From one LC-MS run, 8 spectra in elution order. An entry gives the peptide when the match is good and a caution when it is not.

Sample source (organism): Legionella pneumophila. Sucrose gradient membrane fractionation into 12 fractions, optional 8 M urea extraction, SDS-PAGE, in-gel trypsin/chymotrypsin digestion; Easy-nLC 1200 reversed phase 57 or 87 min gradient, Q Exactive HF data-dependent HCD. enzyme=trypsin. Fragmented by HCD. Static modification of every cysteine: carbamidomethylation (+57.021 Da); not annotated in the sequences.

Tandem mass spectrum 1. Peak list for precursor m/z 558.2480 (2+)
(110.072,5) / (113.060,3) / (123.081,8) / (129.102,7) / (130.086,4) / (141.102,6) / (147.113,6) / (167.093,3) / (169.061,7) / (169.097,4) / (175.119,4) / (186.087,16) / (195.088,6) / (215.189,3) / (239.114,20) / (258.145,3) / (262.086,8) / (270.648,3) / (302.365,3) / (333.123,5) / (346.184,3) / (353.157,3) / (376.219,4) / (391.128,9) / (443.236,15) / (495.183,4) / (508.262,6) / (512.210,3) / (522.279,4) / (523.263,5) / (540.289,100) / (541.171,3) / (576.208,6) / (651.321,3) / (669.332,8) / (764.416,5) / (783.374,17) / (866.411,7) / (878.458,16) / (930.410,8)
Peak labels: 175.12 y1 +R | 346.18 y3 +GN | 443.24 y4 +P | 540.29 y5 +P | 270.65 y5++ | 669.33 y6 +E | 783.37 y7 +N | 930.41 y8 +M(+15.99) | 186.09 b2 +GQ | 333.12 b3 +M(+15.99) | 576.21 b5 +NE | 523.26 y5-NH3 | 651.32 y6-H2O | 866.41 y8-CH4SO | 169.06 b2-NH3 | 512.21 b5-CH4SO | 262.09 internal M(+15.99)N | 391.13 internal M(+15.99)NE
Sequence: GQM(+15.99)NEPPGNR
Probability: 99%
Modifications: oxidation on M3
Precursor error: -1.0 ppm
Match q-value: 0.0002
Source protein: ATP synthase subunit beta (atpD, Q5ZRA1)
Position in protein: 206-215
Specificity: one end was not made by the enzyme

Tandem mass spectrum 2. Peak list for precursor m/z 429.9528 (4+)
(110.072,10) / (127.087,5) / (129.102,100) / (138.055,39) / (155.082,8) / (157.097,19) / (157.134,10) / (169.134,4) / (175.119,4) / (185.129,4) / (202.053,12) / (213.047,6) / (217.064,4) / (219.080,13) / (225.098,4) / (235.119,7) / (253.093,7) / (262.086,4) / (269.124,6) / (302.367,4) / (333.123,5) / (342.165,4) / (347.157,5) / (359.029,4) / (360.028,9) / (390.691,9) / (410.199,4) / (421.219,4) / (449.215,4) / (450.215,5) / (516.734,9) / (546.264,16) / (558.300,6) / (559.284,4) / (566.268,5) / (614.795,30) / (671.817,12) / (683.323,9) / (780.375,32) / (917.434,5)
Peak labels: 175.12 y1 +R | 546.26 y6 | 683.32 y7 +H | 342.17 y7++ | 780.38 y8 +P | 390.69 y8++ | 917.43 y9 +H | 516.73 y10++ +D | 566.27 y11++ +V | 614.80 y12++ +P | 410.20 y12+++ | 671.82 y13++ +N | 157.10 b2 +GV | 450.22 y9-H2O++ | 129.10 a2 | 219.08 internal AM(+15.99) | 225.10 internal DH-CO | 235.12 internal HP | 253.09 internal DH | 262.09 internal M(+15.99)N | 333.12 internal AM(+15.99)N | 449.22 internal PVDH | 110.07 imm(H)
Sequence: GVAM(+15.99)NPVDHPHGGGE(+14.02)GR
Probability: 85%
Modifications: oxidation on M4 and methylation on E15
Precursor error: +1.3 ppm
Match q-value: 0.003
Source protein: Large ribosomal subunit protein uL2 (rplB, Q5ZYP0)
Position in protein: 222-238

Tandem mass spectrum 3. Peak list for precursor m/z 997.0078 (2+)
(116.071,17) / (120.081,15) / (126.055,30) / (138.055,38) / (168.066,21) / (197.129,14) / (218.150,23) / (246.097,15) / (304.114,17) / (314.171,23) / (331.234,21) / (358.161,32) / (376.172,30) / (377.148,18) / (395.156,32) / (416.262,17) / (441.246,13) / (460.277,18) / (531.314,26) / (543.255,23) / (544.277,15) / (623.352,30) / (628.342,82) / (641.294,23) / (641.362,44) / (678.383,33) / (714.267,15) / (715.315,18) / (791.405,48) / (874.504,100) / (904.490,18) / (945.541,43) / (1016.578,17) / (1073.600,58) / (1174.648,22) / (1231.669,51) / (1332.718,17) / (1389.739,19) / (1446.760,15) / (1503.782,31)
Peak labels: 218.15 y2 +AK | 331.23 y3 +I | 460.28 y4 +E | 531.31 y5 +A | 678.38 y6 +F | 874.50 y8 +PV | 945.54 y9 +A | 1016.58 y10 +A | 1073.60 y11 +G | 1174.65 y12 +T | 1231.67 y13 +G | 1332.72 y14 +T | 1389.74 y15 +G | 1446.76 y16 +G | 1503.78 y17 +G | 197.13 b2-H2O | 314.17 internal AEI | 377.15 internal TAGM(+15.99) | 544.28 internal PVFAE | 120.08 imm(F)
Sequence: ITAGM(+15.99)GGGTGTGAAPVFAEIAK
Probability: 99%
Modifications: oxidation on M5
Precursor error: +1.2 ppm
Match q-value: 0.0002
Source protein: Cell division protein FtsZ (ftsZ, A0A2S6EV62)
Position in protein: 103-124
Specificity: one end was not made by the enzyme

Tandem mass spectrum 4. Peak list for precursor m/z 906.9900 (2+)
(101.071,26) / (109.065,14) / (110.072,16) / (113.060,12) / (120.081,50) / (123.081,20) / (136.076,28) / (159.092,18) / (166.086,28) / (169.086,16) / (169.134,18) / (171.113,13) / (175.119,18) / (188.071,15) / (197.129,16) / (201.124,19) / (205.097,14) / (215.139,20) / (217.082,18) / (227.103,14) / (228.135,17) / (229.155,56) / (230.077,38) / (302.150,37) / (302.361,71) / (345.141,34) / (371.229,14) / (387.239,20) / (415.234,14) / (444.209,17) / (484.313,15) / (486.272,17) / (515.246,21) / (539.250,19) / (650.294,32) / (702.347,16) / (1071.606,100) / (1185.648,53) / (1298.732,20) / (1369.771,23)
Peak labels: 175.12 y1 +R | 1071.61 y9 | 1185.65 y10 +N | 1298.73 y11 +L | 1369.77 y12 +A | 217.08 b2 +SE | 345.14 b3 +Q | 444.21 b4 +V | 515.25 b5 +A | 101.07 imm(Q)
Sequence: SEQVALNPSE(+14.02)ISE(+14.02)LIR
Probability: 35%

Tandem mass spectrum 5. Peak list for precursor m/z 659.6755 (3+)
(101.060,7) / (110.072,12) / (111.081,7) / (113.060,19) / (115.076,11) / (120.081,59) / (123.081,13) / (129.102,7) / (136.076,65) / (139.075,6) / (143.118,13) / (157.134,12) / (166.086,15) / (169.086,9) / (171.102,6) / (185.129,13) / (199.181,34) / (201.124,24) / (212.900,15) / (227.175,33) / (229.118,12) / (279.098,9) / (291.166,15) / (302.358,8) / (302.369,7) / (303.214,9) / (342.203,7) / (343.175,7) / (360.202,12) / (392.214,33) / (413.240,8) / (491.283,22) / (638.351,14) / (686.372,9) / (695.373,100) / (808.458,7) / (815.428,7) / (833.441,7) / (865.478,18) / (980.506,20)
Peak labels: no assignments
Sequence: no reliable match

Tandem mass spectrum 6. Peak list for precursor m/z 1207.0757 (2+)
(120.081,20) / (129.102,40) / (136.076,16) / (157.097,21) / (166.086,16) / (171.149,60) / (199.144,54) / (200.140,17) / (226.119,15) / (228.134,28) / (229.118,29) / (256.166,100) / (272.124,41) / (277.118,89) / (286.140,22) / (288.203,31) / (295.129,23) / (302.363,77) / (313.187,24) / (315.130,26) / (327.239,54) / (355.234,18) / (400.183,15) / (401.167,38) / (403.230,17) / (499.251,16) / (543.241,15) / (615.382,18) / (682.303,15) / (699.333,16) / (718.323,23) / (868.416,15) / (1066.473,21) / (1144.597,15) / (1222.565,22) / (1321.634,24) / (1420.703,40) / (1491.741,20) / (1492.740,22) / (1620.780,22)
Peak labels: 166.09 y1 +F | 295.13 y2 +E | 199.14 b2 +VV | 256.17 b3 +G | 355.23 b4 +V | 1321.63 b15 | 1420.70 b16 +V | 1491.74 b17 +A | 1620.78 b18 +E | 277.12 y2-H2O | 171.15 a2 | 327.24 a4 | 129.10 internal VG-CO | 157.10 internal VG | 200.14 internal NI-CO | 228.13 internal NI | 229.12 internal VE | 272.12 internal DGV | 286.14 internal IDG | 313.19 internal VGVG | 315.13 internal AEN | 400.18 internal NIDG | 401.17 internal DGVE | 120.08 imm(F) | 1492.74 b17 isotope
Sequence: VVGVGGGGGNAVEHMVAENIDGVEF
Probability: 90%
Modifications: none
Precursor error: -0.5 ppm
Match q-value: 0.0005
Source protein: Cell division protein FtsZ (ftsZ, A0A2S6EV62)
Position in protein: 18-42
Specificity: one end was not made by the enzyme

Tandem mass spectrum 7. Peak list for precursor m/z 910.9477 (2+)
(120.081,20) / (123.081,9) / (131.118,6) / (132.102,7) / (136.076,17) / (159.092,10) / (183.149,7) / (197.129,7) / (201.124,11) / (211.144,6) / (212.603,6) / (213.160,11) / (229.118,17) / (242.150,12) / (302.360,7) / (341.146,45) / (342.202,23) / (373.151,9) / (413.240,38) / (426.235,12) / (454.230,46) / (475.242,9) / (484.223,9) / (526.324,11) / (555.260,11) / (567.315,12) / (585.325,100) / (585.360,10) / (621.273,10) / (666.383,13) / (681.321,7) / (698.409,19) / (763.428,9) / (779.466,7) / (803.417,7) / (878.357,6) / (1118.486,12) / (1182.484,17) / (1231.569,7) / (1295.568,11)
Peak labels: no assignments
Sequence: no confident match

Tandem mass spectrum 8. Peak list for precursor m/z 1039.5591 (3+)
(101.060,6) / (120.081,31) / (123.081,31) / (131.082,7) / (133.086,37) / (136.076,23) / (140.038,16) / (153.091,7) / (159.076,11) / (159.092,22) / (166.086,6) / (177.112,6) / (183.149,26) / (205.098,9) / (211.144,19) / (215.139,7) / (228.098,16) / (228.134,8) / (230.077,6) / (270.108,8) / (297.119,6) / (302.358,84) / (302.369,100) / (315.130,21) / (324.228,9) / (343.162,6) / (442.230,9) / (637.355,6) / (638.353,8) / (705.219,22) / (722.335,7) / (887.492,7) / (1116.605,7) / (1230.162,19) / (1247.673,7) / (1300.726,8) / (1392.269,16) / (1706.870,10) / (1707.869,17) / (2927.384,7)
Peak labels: 887.49 y8 | 1300.73 y12 | 1706.87 y16 | 1392.27 y26++ | 159.08 b2 +AS | 228.10 b3-H2O | 315.13 b4-H2O | 638.35 b7-H2O | 131.08 a2 | 120.08 imm(F) | 1707.87 y16 isotope
Sequence: ASSSPIIVDDLVLVGFSDGKLDALELQTGR at M+1
Probability: 60%